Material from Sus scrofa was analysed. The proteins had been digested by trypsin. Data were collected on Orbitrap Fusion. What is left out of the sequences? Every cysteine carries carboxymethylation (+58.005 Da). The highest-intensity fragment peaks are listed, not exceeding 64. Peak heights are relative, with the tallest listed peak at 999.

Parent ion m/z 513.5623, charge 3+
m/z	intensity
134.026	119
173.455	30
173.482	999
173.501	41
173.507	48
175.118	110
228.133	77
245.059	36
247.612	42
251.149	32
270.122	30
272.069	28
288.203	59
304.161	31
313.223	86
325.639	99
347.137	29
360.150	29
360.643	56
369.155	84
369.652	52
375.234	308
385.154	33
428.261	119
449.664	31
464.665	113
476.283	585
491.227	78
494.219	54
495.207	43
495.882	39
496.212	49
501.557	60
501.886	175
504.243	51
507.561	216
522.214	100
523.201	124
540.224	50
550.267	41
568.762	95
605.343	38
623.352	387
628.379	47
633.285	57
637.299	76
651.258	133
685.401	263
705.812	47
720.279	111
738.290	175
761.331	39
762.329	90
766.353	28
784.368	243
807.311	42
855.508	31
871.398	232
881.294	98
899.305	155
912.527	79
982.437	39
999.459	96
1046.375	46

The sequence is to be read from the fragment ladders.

The precursor at m/z 513.5623 with charge 3+ has a neutral mass of 1537.665 Da.

y ladder as read from the C-terminus, with water plus a proton (19.018) as the base:
y1 175.118: +156.100 = R
y2 288.203: +113.085 = L/I
y3 375.234: +87.031 = S
y4 476.283: +101.049 = T
y5 623.352: +147.069 = F
y6 784.368: +161.016 = C(+58.01)
y7 871.398: +87.030 = S
y8 999.459: +128.061 = Q
Last y ion to MH+: 539.21 = a gap (residues unknown)

From these steps alone: (539.21 Da)QSCFTSLR. Read L as L or I.

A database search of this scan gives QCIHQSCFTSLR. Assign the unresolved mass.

The gap of 539.21 is QC[+58.0055]IH, calculated 539.216.
Peptide mass: 1537.665 Da (calculated).

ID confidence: 99%
Fragment assignments:
- y4+, 476.283
- y5+, 623.352
- y3+, 375.234
- y6+, 784.368
- y7+, 871.398
- prec-H2O+++, 507.561
- b6-NH3+, 738.290
- b7-NH3+, 899.305
- b5-NH3+, 651.258
- b4-NH3+, 523.201
- y1+, 175.118
- b4-H2O+, 522.214
- b5-H2O++, 325.639
- y8+, 999.459
- y9++, 568.762
- b6-H2O++, 369.155
- y8-H2O++, 491.227
- y2+, 288.203
- b6-NH3++, 369.652
- b4+, 540.224
- y11++, 705.812
- b8-NH3+, 1046.375
- y8-NH3+, 982.437
- y5-H2O+, 605.343
- b3-H2O+, 385.154
- int(IH), 251.149
- b7-H2O++, 449.664
- b2-H2O+, 272.069
- y6-H2O+, 766.353